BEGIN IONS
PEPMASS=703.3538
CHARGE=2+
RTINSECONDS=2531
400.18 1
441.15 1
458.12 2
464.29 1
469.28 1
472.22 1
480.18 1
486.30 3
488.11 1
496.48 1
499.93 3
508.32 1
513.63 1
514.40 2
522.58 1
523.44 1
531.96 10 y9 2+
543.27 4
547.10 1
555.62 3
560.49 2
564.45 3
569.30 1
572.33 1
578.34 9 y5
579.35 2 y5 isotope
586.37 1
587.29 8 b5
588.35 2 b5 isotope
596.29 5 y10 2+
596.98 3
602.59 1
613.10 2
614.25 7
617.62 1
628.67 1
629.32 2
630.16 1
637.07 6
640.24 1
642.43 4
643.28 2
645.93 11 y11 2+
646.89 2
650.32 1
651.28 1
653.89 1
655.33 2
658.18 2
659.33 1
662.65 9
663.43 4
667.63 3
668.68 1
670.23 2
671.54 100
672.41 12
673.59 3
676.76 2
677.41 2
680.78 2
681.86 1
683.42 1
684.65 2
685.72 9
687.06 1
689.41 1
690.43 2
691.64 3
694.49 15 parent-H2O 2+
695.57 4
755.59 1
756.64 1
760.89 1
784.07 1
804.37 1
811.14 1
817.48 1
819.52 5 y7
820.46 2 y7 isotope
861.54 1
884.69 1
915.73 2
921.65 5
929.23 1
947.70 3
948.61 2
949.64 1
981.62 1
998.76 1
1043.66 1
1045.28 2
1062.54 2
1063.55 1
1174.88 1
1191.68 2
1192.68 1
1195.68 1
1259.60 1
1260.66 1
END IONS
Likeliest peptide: DVENELKNM[Oxidation]GLK - secure, 99%
PTMs: oxidation on M9 | Calculated monoisotopic mass: 1404.6919 Da | Precursor mass error: +0.8 ppm | Bonds covered: 5 of 11 | Stretches of unproven order: N4-E5, L6-K7, N8-K12

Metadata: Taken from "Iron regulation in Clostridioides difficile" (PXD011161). The sample originates from Clostridioides difficile 050-P50-2011. Cells lysed by sonication in urea/thiourea/CHAPS buffer, acetone precipitation, SDS-PAGE with lanes cut into 10 slices, in-gel trypsin digestion; nanoLC (self-packed C18, 80 min acetic acid/acetonitrile gradient) on an Orbitrap Elite. The sample: material: cells (cytoplasmic proteome); genotype: wild type; treatment: low iron; dose: 0.2 µM iron; time: exponential growth phase; medium: Clostridium difficile minimal medium (CDMM). The proteins underwent trypsin digestion. For these measurements the instrument was LTQ Orbitrap Elite and fragmentation was done by CID. MS2 resolution: low (0.5 m/z tolerance).